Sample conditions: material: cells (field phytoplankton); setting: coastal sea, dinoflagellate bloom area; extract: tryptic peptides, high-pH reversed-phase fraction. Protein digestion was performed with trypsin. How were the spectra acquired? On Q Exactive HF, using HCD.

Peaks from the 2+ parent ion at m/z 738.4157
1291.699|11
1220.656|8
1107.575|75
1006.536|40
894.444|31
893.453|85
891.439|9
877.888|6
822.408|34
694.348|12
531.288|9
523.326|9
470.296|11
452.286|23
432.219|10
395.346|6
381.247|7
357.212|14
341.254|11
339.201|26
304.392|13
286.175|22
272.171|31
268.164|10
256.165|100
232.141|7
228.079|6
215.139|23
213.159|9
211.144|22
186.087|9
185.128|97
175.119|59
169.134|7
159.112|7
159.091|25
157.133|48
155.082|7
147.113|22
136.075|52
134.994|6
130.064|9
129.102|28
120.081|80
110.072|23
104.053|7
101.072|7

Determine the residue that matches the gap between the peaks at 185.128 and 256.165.
The interval measures 71.037 and matches alanine (A), residue mass 71.037.

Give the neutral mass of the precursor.
M = (m/z − 1.00728) × 2 = 1474.817 Da.

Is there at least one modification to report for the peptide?
Nope.

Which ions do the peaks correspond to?
256.165,b3
185.128,b2
893.453,y8
1107.575,y10
175.119,y1
136.075,imm. Y
157.133,a2
1006.536,y9
822.408,y7
452.286,b5-H2O
215.139,int IT
286.175,int AIT
357.212,int AAIT
694.348,y6
470.296,b5
1291.699,y12
432.219,y4
268.164,int AIT-H2O
531.288,y5
1220.656,y11
101.072,imm. Q

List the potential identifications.
IAAITLAQYVAADR (firm)

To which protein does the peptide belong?
ATP-dependent RNA helicase (PCOR1329_LOCUS46736, A0ABN9UAH9, Prorocentrum cordatum), residues 822 to 835.

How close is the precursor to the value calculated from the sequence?
The expected m/z is 738.4145, making the error +1.7 ppm.

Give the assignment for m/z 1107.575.
m/z 1107.575 is labelled y10, which refers to the last 10 residues (TLAQYVAADR), charge 1+.

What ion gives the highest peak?
mz=256.165; ion=b3; description=the first 3 residues (IAA), charge 1+